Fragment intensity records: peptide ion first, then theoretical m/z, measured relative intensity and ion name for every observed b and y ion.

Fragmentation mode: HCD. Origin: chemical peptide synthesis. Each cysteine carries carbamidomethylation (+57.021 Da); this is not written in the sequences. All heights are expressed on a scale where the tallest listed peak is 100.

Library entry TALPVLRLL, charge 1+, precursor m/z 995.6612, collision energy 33
* 173.092, 15 [b2+]
* 286.176, 32 [b3+]
* 383.229, 25 [b4+]
* 401.287, 28 [y3+]
* 482.297, 53 [b5+]
* 595.381, 14 [b6+]
* 710.492, 36 [y6+]
* 751.482, 100 [b7+]
* 823.576, 13 [y7+]
* 864.567, 29 [b8+]
* 894.614, 12 [y8+]

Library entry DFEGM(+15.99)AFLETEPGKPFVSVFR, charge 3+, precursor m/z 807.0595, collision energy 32
* 175.119, 17 [y1+]
* 263.103, 42 [b2+]
* 322.187, 5 [y2+]
* 392.145, 7 [b3+]
* 421.256, 4 [y3+]
* 426.242, 5 [y7++]
* 449.167, 10 [b4+]
* 508.288, 15 [y4+]
* 567.327, 38 [y10++]
* 596.202, 4 [b5+]
* 607.356, 8 [y5+]
* 667.239, 4 [b6+]
* 682.372, 12 [y12++]
* 746.893, 17 [y13++]
* 754.425, 7 [y6+]
* 803.435, 25 [y14++]
* 851.477, 100 [y7+]
* 876.970, 17 [y15++]
* 912.488, 21 [y16++]
* 979.572, 5 [y8+]
* 1014.517, 9 [y18++]
* 1036.594, 6 [y9+]
* 1079.038, 3 [y19++]
* 1133.647, 78 [y10+]
* 1262.689, 11 [y11+]
* 1363.737, 16 [y12+]
* 1492.779, 11 [y13+]
* 1605.864, 5 [y14+]

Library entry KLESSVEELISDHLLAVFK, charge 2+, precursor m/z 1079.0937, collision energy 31
* 147.113, 19 [y1+]
* 242.186, 13 [b2+]
* 294.181, 50 [y2+]
* 371.229, 30 [b3+]
* 393.250, 28 [y3+]
* 458.261, 15 [b4+]
* 464.287, 45 [y4+]
* 577.371, 28 [y5+]
* 644.361, 30 [b6+]
* 690.455, 16 [y6+]
* 734.370, 52 [b13++]
* 773.404, 16 [b7+]
* 790.912, 42 [b14++]
* 827.514, 32 [y7+]
* 847.454, 54 [b15++]
* 882.973, 100 [b16++]
* 893.983, 19 [y16++]
* 902.447, 18 [b8+]
* 932.507, 34 [b17++]
* 942.541, 15 [y8+]
* 1006.041, 13 [b18++]
* 1015.046, 12 [y18++]
* 1015.531, 46 [b9+]
* 1029.573, 56 [y9+]
* 1128.615, 28 [b10+]
* 1142.657, 33 [y10+]
* 1215.647, 10 [b11+]
* 1255.741, 20 [y11+]
* 1384.783, 29 [y12+]
* 1513.826, 26 [y13+]
* 1612.895, 11 [y14+]
* 1693.901, 15 [b15+]
* 1786.958, 17 [y16+]

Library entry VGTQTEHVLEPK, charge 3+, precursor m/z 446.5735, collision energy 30
* 147.113, 11 [y1+]
* 157.097, 13 [b2+]
* 244.166, 78 [y2+]
* 258.145, 3 [b3+]
* 361.713, 5 [y6++]
* 373.208, 6 [y3+]
* 377.180, 2 [b7++]
* 386.203, 1 [b4+]
* 426.235, 2 [y7++]
* 426.714, 2 [b8++]
* 476.759, 10 [y8++]
* 486.292, 11 [y4+]
* 540.788, 13 [y9++]
* 547.777, 2 [b10++]
* 585.361, 7 [y5+]
* 591.312, 30 [y10++]
* 619.822, 100 [y11++]
* 722.420, 9 [y6+]
* 753.353, 6 [b7+]
* 851.462, 5 [y7+]
* 952.510, 12 [y8+]
* 1080.568, 2 [y9+]

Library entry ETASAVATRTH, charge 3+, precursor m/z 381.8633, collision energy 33
* 156.077, 14 [y1+]
* 231.098, 1 [b2+]
* 257.124, 5 [y2+]
* 257.640, 2 [y4++]
* 293.159, 11 [y5++]
* 342.693, 17 [y6++]
* 378.212, 6 [y7++]
* 413.226, 6 [y3+]
* 421.728, 6 [y8++]
* 457.246, 2 [y9++]
* 514.273, 32 [y4+]
* 585.310, 100 [y5+]
* 684.379, 33 [y6+]
* 755.416, 11 [y7+]
* 842.448, 4 [y8+]